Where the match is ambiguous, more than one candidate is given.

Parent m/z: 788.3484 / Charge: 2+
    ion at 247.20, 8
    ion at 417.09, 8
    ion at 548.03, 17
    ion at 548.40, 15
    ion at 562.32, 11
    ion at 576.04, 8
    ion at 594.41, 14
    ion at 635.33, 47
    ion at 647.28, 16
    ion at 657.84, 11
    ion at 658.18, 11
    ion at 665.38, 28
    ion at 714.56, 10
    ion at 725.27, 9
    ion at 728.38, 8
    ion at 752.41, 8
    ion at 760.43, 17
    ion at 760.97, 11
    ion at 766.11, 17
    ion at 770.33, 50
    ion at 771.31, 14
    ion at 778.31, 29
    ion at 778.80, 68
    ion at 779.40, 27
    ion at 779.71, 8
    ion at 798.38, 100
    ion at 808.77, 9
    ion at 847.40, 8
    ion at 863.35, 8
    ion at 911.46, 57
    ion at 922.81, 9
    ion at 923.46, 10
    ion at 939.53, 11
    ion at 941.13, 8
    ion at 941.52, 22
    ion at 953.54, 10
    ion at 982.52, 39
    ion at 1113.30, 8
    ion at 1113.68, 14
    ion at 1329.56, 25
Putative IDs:
1. FVTDMAIYSDEER (0.99)
Modifications: none; Molecular formula: C68H102N16O25S; Explained intensity: 55%; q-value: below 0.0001; Source protein: CCR4-NOT transcription complex subunit 1 (AB1Y20_001101, A0AB34KCL7); Residues: 1970-1982; Organism: Prymnesium parvum; Precursor neutral mass: 1574.682 Da
Peak assignments: y6 798.38; y7 911.46; y5 635.33; y8 982.52; b7 778.31; b6 665.38; y11 1329.56; b8 941.52; b7-H2O 760.43; b6-H2O 647.28; y4 548.40; b5 594.41; y9 1113.68; b8-H2O 923.46; b2 247.20

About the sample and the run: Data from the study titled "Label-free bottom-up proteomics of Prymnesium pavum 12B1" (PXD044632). Sampled organism(s): Prymnesium parvum. Sample details: strain: 12B1; material: lyophilized cell pellet; extract: tryptic peptides (urea/SDS lysate). The digesting enzyme was trypsin. Instrument = Orbitrap Fusion; fragmentation = CID. Expect fragment mass errors of up to 0.5 m/z.